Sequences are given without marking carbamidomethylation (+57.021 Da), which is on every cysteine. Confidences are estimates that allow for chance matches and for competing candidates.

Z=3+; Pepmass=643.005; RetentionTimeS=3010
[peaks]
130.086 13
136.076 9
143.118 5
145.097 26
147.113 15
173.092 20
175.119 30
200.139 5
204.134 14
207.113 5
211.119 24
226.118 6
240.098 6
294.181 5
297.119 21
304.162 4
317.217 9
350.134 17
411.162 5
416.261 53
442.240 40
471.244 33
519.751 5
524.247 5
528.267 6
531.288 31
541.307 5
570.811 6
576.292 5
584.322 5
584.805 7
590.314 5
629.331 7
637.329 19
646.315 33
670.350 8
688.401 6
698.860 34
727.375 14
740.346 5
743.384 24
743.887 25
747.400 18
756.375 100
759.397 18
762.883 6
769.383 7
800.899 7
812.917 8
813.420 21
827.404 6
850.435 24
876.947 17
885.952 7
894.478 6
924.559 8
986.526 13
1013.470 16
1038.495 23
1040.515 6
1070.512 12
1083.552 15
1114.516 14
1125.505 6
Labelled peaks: 175.119 y1; 211.119 b2-NH3; 416.261 y3; 442.240 b4; 471.244 b8++; 519.751 b9-NH3++; 528.267 b9++; 531.288 y4; 541.307 b5; 576.292 b10-NH3++; 584.805 b10++; 629.331 y10++; 637.329 parent-NH3+++; 646.315 y5; 670.350 b6; 698.860 b12++; 743.384 y12++; 743.887 y12++ isotope; 756.375 b13++; 759.397 y6; 800.899 y13++; 812.917 b14++; 850.435 y14++; 876.947 b15++; 986.526 y8; 1038.495 b9-NH3
Sequence: ARVDVERDNLIDDLQR
Probability correct: 0.99
PTMs: none
Matched intensity: 61%
Backbone bonds with an ion: 13 of 15
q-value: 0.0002
Source protein: Desmin (Des, P31001)
Residues: 173-188
Taxon: Mus musculus
Observed mass: 1925.993 Da

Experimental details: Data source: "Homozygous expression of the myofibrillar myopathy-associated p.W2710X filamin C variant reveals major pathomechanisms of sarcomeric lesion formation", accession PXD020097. Source organism: Mus musculus. Sample conditions: material: soleus muscle fiber sarcoplasm, laser-microdissected; extract: tryptic digest. Protease used: trypsin. The mass spectrometer was Q Exactive.